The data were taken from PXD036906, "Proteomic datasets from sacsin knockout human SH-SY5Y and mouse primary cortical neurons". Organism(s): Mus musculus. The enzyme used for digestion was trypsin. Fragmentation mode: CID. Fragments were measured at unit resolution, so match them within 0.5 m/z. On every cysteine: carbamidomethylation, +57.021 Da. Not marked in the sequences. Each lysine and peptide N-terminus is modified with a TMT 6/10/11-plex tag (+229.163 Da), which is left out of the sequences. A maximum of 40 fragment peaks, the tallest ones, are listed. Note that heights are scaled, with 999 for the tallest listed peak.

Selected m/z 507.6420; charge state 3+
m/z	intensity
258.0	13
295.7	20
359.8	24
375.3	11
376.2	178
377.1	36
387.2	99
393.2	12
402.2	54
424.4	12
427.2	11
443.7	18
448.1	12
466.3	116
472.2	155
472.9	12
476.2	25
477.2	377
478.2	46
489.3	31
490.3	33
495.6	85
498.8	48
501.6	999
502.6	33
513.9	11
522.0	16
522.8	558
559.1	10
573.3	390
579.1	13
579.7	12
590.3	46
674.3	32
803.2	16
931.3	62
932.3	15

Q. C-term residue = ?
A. K (lysine).

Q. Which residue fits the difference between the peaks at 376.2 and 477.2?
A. It works out to 101.0, which fits threonine (T) (residue mass 101.0).

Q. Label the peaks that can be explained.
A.
376.2 → y1
477.2 → y2
590.3 → y3
295.7 → y3(2+)
359.8 → y4(2+)
674.3 → b4
931.3 → b6
466.3 → b6(2+)
522.8 → b7(2+)
573.3 → b8(2+)
501.6 → precursor-18(3+)
377.1 → y1+i
478.2 → y2+i
932.3 → b6+i

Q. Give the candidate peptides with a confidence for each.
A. VTLMEQLTK
Assignment confidence: 99%